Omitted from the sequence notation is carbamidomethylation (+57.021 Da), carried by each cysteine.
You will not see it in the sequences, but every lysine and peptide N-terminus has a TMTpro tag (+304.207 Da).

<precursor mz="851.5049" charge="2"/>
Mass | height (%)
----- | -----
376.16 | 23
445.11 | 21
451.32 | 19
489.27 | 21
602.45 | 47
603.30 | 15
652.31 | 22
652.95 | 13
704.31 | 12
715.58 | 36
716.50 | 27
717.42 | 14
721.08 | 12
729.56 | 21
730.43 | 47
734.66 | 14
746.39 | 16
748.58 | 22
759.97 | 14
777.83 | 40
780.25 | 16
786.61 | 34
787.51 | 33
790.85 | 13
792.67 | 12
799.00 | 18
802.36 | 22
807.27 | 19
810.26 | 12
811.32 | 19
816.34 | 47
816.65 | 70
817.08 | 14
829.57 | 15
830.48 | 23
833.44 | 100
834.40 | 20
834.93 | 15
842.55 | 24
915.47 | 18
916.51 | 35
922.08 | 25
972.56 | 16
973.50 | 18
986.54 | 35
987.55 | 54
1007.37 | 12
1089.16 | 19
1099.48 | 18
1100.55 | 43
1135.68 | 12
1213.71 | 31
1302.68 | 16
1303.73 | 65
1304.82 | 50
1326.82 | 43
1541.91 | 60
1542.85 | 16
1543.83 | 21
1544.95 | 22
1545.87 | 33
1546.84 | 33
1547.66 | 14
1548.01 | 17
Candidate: AGGTVVIAYDK
ID confidence: tentative
Alternative assignments: ALLIAWPLEQSR at M+1 (doubtful)
The fragments do not clearly separate these candidates.
Measured neutral mass: 1700.995 Da
Peaks accounted for (first sequence): 451.32 -> y1, 729.56 -> y3, 1326.82 -> y10, 376.16 -> b1, 973.50 -> b8, 842.55 -> parent-H2O++

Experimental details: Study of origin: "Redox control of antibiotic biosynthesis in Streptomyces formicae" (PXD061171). organism=Streptomyces formicae. Sample details: material: whole-cell biomass; medium: SFM agar; time: 5 days growth. Cleaved with trypsin. Spectra were acquired by CID fragmentation; the instrument was Orbitrap Eclipse. MS2 resolution: low (0.5 m/z tolerance).